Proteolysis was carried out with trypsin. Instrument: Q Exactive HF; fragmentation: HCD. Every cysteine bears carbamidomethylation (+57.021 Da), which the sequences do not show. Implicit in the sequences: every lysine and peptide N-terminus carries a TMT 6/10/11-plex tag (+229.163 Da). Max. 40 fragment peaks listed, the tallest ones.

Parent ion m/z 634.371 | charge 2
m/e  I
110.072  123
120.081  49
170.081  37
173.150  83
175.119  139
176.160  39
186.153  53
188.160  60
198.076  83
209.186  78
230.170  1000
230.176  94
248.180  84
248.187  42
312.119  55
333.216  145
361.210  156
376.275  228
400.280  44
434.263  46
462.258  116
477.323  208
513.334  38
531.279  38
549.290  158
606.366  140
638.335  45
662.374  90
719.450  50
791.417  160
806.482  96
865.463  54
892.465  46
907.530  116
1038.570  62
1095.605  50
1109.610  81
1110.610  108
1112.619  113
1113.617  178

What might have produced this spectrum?
- MTSLETK: near certain

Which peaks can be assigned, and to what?
cleaved tag at 230.170 | a1 at 333.216 | b1 at 361.210 | y1 at 376.275 | a2 at 434.263 | b2 at 462.258 | y2 at 477.323 | b3-H2O at 531.279 | b3 at 549.290 | y3 at 606.366 | b4 at 662.374 | y4 at 719.450 | b5 at 791.417 | y5 at 806.482 | b6 at 892.465 | y6 at 907.530

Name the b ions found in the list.
b1, b2, b3, b4, b5 and b6.

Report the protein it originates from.
Proliferation marker protein Ki-67 (MKI67, P46013), residues 851 to 857.

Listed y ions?
y1, y2, y3, y4, y5 and y6.

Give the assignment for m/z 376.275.
m/z 376.275 is y1: the last residue (K), charge 1+.